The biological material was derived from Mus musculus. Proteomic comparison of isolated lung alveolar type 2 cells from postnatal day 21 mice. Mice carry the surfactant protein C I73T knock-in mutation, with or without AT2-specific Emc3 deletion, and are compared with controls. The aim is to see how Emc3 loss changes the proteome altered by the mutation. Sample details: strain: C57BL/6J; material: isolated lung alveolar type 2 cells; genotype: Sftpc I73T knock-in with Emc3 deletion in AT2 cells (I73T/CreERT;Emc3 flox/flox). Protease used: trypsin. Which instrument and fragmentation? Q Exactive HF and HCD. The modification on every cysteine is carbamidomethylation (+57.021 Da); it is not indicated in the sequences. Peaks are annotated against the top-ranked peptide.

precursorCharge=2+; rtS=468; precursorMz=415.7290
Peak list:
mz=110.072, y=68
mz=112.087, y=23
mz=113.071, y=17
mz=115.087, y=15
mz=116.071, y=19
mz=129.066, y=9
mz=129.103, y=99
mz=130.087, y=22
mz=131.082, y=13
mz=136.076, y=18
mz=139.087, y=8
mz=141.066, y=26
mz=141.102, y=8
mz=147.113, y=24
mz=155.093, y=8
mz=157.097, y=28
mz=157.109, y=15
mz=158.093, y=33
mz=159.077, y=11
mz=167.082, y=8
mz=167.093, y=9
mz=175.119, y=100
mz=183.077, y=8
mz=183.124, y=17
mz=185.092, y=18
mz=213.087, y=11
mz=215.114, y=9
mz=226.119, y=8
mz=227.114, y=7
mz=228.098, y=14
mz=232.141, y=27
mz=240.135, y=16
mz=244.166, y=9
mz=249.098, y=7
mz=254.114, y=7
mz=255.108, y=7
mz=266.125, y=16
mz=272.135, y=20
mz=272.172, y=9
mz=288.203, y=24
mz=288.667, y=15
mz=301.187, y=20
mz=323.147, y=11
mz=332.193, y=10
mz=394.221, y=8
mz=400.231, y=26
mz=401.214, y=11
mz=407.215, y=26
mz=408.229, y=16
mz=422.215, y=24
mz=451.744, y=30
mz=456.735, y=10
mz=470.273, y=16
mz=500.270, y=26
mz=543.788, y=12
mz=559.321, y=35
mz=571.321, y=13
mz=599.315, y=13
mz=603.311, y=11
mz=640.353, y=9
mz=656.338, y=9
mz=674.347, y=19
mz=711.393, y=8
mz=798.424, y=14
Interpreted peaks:
| m/z | ion |
|---|---|
| 175.12 | y(1) |
| 232.14 | y(2) |
| 603.31 | y(5) |
| 674.35 | y(6) |
| 470.27 | b(4) |
| 599.32 | b(5) |
| 656.34 | b(6) |
| 157.11 | y(1)-H2O |
| 158.09 | y(1)-NH3 |
| 215.11 | y(2)-NH3 |
| 571.32 | a(5) |
| 407.22 | p-NH3^2+ |
| 112.09 | immonium R-NH3 |
Candidate: RALEEGR (confident, 98%)
Modified residues: none
Molecular formula: C33H59N13O12
Theoretical neutral mass: 829.4406 Da
Precursor error: +3.4 ppm
Intensity explained: 26%
Bonds covered: 5 of 6
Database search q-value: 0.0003
Observed mass: 829.443 Da
Residues the ladder does not order: L3-E4